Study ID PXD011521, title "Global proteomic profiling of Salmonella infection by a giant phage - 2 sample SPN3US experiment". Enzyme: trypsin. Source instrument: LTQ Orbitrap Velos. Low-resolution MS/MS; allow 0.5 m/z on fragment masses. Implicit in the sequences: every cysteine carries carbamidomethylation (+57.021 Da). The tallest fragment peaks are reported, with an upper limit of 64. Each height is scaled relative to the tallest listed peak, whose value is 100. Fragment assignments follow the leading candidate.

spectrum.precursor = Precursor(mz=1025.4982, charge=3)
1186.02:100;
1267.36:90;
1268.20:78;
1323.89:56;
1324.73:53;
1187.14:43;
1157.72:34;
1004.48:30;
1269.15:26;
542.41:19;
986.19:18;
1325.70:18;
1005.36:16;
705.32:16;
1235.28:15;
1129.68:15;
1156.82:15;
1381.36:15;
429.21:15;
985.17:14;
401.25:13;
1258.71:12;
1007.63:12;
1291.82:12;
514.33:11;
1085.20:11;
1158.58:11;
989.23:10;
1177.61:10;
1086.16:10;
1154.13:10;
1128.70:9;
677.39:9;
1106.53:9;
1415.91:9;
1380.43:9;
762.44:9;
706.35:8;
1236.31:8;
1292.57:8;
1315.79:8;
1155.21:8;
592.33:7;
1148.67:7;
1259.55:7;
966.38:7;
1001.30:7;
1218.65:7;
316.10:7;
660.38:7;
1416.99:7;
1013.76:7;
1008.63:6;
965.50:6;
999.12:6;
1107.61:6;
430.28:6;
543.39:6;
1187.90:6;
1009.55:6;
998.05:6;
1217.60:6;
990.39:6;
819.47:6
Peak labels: y8 (965.50) | y10 (1217.60) | y17++ (985.17) | y19++ (1085.20) | y20++ (1128.70) | y21++ (1156.82) | y22++ (1186.02) | y23++ (1267.36) | y24++ (1323.89) | y25++ (1380.43) | y26++ (1415.91) | b3 (316.10) | b4 (429.21) | b5 (542.41) | b6 (705.32) | b7 (762.44) | b8 (819.47) | b11 (1106.53) | b19++ (998.05) | b24++ (1291.82) | b19-H2O++ (989.23) | a5 (514.33) | a6 (677.39) | b4 isotope (430.28) | b5 isotope (543.39) | b6 isotope (706.35) | b11 isotope (1107.61)
Best hit: FPAIIYGGSEAPIAIELDHDQVMNM[Oxidation]QAK (prob. 50%) or FPAIIYGGSEAPIAIELDHDQVM[Oxidation]NMQAK (prob. 40%)
Too few site-determining ions to place the modification firmly.